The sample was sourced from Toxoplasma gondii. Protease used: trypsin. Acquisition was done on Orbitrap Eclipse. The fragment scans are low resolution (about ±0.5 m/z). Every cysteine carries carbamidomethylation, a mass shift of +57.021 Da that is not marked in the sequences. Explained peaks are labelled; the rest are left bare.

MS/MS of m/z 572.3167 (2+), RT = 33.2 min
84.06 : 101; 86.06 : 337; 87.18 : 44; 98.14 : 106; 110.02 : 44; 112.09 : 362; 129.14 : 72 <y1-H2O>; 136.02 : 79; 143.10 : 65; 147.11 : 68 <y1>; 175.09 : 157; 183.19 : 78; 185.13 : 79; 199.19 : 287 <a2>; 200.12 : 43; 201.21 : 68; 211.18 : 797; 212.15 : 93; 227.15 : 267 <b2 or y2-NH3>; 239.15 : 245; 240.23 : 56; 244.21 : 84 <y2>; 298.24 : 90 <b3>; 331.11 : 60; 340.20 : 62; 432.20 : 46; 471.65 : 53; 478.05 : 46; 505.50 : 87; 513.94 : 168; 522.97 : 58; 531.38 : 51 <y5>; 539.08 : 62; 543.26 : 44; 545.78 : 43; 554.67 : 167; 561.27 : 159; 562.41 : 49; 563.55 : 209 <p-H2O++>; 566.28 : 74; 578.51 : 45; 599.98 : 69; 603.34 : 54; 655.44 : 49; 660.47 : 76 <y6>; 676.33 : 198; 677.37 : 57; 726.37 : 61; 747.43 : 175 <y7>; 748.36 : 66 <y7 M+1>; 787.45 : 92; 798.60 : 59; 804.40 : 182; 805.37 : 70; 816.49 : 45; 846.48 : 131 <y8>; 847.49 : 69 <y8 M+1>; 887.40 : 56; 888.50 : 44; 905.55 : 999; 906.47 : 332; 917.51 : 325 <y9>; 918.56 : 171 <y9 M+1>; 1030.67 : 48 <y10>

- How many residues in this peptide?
  Peptide length = 11 residues.

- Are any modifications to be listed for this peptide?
  None to report.

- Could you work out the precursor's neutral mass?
  Neutral mass = 2 × (m/z − 1.00728) = 1142.619 Da.

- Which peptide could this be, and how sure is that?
  LLAVSEAESPK
Certainty: 99%